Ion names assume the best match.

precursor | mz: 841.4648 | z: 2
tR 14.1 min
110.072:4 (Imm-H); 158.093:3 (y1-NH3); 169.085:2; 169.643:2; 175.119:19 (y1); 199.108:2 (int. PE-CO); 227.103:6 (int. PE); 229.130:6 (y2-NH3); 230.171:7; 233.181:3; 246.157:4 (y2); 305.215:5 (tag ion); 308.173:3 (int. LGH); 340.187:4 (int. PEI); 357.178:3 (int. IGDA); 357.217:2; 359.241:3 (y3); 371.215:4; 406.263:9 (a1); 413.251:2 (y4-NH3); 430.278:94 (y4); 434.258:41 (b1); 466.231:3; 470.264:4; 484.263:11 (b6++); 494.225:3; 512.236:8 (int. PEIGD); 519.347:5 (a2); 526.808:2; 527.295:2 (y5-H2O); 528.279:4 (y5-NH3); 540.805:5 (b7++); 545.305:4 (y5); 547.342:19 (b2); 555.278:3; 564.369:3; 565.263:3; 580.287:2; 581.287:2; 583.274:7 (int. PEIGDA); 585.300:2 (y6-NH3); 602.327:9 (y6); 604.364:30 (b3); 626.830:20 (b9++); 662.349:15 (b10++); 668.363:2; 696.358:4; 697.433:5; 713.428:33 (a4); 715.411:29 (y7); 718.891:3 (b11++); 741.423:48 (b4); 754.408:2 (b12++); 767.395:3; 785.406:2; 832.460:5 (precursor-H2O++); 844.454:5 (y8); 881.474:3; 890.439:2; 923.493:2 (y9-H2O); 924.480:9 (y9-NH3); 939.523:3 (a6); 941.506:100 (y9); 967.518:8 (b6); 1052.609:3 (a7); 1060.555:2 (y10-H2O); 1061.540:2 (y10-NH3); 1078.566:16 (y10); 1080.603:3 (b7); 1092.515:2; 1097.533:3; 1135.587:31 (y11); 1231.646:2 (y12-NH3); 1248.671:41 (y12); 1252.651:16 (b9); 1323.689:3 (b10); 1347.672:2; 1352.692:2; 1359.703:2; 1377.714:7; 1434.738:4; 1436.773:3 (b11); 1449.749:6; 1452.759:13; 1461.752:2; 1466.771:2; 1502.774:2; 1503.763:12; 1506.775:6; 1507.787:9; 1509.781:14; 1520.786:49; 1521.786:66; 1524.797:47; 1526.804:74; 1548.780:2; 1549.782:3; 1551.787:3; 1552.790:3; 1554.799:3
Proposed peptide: [+304.2071]-ELGHPEIGDAIAR 99%
Formula: C67[13C]7H121N19[15N]2O23
Error: +1.8 ppm
Share of listed intensity explained: 64%
Species: Mus musculus
Observed mass: 1680.915 Da

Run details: Sample species: Mus musculus. Experimental condition: multiplex: pooled TMTpro-16plex channels of mixed experimental conditions. Protease used: trypsin. Spectra were acquired by HCD fragmentation; the instrument was Orbitrap Eclipse.